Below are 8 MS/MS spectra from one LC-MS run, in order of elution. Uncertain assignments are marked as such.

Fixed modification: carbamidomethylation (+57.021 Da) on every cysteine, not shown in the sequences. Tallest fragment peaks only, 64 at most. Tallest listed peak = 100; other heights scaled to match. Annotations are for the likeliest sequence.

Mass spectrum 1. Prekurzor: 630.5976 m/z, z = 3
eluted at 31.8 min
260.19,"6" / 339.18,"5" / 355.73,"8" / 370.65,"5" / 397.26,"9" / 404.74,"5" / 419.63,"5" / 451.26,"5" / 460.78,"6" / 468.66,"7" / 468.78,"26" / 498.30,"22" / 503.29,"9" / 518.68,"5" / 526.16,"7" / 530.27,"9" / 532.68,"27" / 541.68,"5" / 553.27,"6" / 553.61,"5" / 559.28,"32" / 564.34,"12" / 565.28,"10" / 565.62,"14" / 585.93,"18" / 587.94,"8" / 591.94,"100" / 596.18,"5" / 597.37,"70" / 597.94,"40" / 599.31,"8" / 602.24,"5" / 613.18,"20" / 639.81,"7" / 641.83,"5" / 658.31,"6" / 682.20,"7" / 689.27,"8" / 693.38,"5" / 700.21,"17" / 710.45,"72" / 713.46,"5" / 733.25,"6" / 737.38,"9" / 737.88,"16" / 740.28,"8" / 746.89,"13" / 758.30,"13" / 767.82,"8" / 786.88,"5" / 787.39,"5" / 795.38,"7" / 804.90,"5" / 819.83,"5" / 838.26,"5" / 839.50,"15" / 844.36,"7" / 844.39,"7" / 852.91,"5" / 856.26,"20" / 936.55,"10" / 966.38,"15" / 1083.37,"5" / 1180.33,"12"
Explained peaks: 260.19 y2; 355.73 y6++; 397.26 y3; 451.26 internal-LVTH; 468.78 y8++; 498.30 y4; 503.29 y9-H3PO4++; 526.16 b9++; 541.68 b10-H3PO4++; 597.37 y5; 597.94 precursor-H3PO4+++; 602.24 b6-H3PO4; 613.18 b5; 682.20 b6-H2O; 689.27 b7-H3PO4; 700.21 b6; 710.45 y6; 737.88 y13-H3PO4++; 795.38 y14-H3PO4++; 839.50 y7; 844.36 y14++; 852.91 y15-H3PO4++; 856.26 b8-H3PO4; 936.55 y8; 1180.33 b10
First choice: SDDS(+79.97)KSSS(+79.97)PELVTHLK (prob. 0.65) / SDDSKS(+79.97)SS(+79.97)PELVTHLK (prob. 0.25) / SDDSKSS(+79.97)S(+79.97)PELVTHLK (prob. 0.05)
Source protein: Rho GTPase-activating protein 1 (ARHGAP1, Q07960)

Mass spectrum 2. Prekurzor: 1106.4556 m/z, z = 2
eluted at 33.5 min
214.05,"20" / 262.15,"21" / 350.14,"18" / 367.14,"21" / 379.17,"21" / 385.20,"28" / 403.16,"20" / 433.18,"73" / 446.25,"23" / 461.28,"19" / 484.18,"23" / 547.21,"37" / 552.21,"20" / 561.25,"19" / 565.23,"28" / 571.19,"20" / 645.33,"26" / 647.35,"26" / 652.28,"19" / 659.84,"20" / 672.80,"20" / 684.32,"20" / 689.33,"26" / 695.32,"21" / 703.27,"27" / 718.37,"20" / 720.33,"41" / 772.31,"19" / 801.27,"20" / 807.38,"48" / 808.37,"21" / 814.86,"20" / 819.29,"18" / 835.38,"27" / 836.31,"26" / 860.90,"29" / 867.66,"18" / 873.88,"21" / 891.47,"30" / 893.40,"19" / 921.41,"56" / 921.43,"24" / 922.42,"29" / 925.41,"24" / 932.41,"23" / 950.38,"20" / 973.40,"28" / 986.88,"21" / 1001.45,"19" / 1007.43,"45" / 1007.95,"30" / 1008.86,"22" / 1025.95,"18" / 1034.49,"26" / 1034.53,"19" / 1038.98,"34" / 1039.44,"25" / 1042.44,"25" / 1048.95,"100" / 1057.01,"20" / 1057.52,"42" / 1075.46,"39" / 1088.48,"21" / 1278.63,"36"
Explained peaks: 262.15 y2; 350.14 b3; 433.18 b4-H2O; 547.21 b5-H2O; 565.23 b5; 720.33 y6; 772.31 y13-NH3++; 807.38 y7; 836.31 b8-H3PO4; 921.41 y8; 973.40 y17-H2O++; 1034.49 y9; 1278.63 y11
First choice: TM(+15.99)TTNSS(+79.97)DPFLNSGTYHSR (prob. 0.60) / TM(+15.99)TTNS(+79.97)SDPFLNSGTYHSR (prob. 0.20) / TM(+15.99)TT(+79.97)NSSDPFLNSGTYHSR (prob. 0.05)
Source protein: Transcriptional coactivator YAP1 (YAP1, P46937)

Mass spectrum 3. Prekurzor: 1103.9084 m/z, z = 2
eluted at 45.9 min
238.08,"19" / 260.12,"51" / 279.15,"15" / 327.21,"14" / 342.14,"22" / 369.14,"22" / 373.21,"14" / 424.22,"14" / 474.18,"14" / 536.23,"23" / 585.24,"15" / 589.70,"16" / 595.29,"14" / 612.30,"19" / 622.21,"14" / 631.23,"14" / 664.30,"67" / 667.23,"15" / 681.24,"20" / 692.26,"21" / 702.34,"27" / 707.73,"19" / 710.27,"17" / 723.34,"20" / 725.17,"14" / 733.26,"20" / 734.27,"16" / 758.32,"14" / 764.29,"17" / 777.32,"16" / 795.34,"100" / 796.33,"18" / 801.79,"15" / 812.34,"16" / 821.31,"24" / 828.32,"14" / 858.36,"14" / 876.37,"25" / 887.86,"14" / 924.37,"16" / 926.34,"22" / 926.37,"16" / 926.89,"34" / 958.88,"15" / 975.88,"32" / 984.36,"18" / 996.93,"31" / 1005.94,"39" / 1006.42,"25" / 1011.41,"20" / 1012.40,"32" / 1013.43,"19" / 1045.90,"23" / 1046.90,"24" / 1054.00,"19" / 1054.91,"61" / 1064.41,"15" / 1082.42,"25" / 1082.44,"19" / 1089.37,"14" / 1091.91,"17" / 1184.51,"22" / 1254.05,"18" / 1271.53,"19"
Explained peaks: 260.12 b3; 373.21 b4; 536.23 y4; 664.30 y5; 710.27 b7-H3PO4; 777.32 y6-H2O; 795.34 y6; 924.37 y7; 926.34 b9-H3PO4; 975.88 y17-H3PO4++; 1011.41 y8; 1054.91 precursor-H3PO4++; 1082.44 y9
First choice: SATLS(+79.97)S(+79.97)TESTASEMQEEMK (prob. 0.25) / SATLS(+79.97)STES(+79.97)TASEMQEEMK (prob. 0.20) / SATLS(+79.97)ST(+79.97)ESTASEMQEEMK (prob. 0.20) / SATLSS(+79.97)T(+79.97)ESTASEMQEEMK (prob. 0.10) / anything else (prob. 0.25)

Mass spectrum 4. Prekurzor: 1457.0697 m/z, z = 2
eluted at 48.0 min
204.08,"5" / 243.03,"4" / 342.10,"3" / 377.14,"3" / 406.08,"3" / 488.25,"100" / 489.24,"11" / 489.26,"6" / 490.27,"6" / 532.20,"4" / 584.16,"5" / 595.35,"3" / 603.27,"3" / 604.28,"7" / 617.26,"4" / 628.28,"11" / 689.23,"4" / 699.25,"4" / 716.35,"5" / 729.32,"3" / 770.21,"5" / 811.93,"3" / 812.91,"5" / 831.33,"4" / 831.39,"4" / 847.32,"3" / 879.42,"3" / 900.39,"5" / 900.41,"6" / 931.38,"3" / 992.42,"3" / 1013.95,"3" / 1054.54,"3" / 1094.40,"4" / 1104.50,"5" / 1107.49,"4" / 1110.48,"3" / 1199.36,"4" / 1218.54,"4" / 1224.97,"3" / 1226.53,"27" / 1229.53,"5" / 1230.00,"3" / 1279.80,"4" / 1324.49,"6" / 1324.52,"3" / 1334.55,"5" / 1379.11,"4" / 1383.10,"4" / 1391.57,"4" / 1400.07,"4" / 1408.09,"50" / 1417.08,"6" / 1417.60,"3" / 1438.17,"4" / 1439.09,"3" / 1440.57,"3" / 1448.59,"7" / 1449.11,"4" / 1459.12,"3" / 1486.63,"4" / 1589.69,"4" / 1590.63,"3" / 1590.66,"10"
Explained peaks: 488.25 y4; 603.27 y5; 628.28 b5; 716.35 y6; 831.39 y7; 900.41 y8-H3PO4; 1226.53 y11-H3PO4; 1324.49 y11; 1408.09 precursor-H3PO4++
First choice: (-17.03)-QSCLRPFTEDDAADPNDS(+79.97)DIDPESR (prob. 0.90)
Modifications: cyclisation to pyroglutamate on the N-terminus and phosphorylation on S18
Error: -6.7 ppm
Source protein: Phospholipid-transporting ATPase ABCA1 (ABCA1, O95477)

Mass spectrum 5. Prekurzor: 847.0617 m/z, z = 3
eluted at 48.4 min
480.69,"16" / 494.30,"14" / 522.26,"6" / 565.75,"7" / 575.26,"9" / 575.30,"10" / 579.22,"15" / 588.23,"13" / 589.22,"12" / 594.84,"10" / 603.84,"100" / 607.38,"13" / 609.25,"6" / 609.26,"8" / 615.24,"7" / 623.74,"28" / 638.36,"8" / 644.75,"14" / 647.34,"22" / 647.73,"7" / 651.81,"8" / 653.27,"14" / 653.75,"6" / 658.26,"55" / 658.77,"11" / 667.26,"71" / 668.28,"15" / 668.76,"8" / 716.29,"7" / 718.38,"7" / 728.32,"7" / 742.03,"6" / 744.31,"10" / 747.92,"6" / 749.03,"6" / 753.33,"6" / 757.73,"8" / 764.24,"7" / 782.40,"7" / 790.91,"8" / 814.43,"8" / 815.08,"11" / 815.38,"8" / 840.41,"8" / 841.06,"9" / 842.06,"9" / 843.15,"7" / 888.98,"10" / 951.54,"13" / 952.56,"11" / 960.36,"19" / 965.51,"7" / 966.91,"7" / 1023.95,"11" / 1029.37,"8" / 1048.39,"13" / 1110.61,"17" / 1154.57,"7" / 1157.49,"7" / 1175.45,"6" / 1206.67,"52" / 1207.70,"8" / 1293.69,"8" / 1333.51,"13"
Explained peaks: 480.69 b9++; 494.30 y4; 579.22 b11-H2O++; 588.23 b11++; 594.84 y12-H2O++; 603.84 y12++; 607.38 y5; 609.25 b6-H3PO4; 615.24 b12-NH3++; 623.74 b12++; 647.34 y13++; 658.26 b13-H2O++; 667.26 b13++; 744.31 b15++; 764.24 b7; 841.06 precursor-H2O+++; 951.54 y9; 960.36 b9; 965.51 y20++; 966.91 b20++; 1029.37 b10-H2O; 1175.45 b11; 1206.67 y12; 1293.69 y13; 1333.51 b13
First choice: SM(+15.99)AHS(+79.97)PGPVSQASPGTSSAVLFLSK (prob. 0.70) / S(+79.97)M(+15.99)AHSPGPVSQASPGTSSAVLFLSK (prob. 0.20)
Source protein: [F-actin]-monooxygenase MICAL1 (MICAL1, Q8TDZ2)

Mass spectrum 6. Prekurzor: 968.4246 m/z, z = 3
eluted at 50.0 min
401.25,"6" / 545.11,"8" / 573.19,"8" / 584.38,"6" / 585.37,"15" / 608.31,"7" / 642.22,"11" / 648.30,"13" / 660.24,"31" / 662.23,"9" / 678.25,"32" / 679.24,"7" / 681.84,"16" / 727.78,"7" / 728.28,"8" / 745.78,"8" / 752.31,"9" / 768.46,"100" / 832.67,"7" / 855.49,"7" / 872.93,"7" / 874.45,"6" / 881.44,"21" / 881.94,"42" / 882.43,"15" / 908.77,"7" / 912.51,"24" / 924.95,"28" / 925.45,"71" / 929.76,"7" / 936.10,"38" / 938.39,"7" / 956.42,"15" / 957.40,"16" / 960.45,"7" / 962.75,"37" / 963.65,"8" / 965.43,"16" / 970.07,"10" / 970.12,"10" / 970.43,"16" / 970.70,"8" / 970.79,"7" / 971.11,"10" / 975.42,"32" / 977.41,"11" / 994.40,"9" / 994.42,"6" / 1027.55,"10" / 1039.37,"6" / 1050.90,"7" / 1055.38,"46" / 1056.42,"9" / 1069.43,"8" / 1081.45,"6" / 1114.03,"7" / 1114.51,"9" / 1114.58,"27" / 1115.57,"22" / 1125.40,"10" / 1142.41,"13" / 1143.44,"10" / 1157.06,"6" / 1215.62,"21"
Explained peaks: 584.38 y6; 608.31 y13++; 648.30 internal-PNTSFT; 660.24 b6-H3PO4; 681.84 y14++; 768.46 y8; 855.49 y9; 881.44 y18++; 881.94 y18++ 13C; 912.51 y10; 924.95 y19++; 957.40 b9-H3PO4; 962.75 precursor-NH3+++; 1027.55 y11; 1055.38 b9; 1114.58 y12; 1142.41 b10; 1215.62 y13
First choice: M(+15.99)QNNSS(+79.97)PSISPNTSFTSDGSPSPLGGIK (prob. 0.30) / M(+15.99)QNNSSPS(+79.97)ISPNTSFTSDGSPSPLGGIK (prob. 0.25) / M(+15.99)QNNSSPSIS(+79.97)PNTSFTSDGSPSPLGGIK (prob. 0.20) / M(+15.99)QNNS(+79.97)SPSISPNTSFTSDGSPSPLGGIK (prob. 0.10)
Source protein: 5'-3' exoribonuclease 2 (XRN2, Q9H0D6)

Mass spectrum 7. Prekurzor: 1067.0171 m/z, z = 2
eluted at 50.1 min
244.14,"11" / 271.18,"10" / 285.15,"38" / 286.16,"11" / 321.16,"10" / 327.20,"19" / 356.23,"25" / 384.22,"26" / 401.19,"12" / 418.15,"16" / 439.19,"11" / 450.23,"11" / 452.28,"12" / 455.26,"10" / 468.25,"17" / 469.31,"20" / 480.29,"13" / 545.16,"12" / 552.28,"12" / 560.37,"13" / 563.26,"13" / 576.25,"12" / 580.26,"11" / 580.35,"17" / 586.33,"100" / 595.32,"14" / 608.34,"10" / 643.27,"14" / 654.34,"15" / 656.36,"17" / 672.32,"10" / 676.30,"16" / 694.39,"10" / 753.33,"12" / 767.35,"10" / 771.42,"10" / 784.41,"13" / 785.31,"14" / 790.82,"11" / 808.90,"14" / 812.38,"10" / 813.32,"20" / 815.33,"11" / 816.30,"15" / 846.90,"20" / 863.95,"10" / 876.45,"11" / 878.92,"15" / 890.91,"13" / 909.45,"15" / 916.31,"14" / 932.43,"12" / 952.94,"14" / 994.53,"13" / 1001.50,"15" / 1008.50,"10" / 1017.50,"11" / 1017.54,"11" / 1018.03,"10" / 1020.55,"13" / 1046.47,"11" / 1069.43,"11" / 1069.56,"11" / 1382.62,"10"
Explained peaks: 271.18 y2-NH3; 285.15 b3; 384.22 b4; 480.29 b5-NH3; 586.33 y5; 608.34 b7-NH3; 694.39 b8-H2O; 753.33 y6; 1018.03 precursor-H3PO4++
First choice: GLNVIGASDQSPLQS(+79.97)PSNLR (prob. 0.55) / anything else (prob. 0.45)

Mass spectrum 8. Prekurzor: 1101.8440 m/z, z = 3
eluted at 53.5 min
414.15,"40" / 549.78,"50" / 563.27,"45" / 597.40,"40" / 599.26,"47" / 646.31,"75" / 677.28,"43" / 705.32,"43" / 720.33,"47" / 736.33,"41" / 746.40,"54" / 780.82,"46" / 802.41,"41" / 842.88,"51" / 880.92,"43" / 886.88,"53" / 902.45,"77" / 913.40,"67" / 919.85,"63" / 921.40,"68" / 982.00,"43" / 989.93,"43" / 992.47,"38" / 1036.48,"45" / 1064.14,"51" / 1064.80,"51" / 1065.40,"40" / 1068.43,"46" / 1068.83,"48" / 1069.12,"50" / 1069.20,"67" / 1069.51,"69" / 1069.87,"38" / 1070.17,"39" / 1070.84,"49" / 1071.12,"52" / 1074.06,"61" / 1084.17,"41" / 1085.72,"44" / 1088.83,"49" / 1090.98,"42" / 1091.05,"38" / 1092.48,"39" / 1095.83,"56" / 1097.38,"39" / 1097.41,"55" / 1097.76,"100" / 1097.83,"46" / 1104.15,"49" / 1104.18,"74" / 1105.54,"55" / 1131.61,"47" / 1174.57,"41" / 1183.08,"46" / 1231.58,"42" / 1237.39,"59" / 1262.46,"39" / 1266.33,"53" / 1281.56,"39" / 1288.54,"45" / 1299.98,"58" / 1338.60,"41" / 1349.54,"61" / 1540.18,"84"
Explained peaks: 646.31 y11++; 746.40 y6; 902.45 b9; 913.40 y7; 992.47 y17++; 1064.14 y29+++; 1069.20 precursor-H3PO4+++; 1090.98 b21++; 1095.83 precursor-H2O+++
First choice: LLGSSEDLSSDSESHLPEEPAPLS(+79.97)PQQAFR (prob. 0.60) / anything else (prob. 0.40)

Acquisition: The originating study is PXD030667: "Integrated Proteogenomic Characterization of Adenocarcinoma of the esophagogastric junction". Biological source: Homo sapiens. Peptides were generated by digestion with trypsin. MS used: autoflex.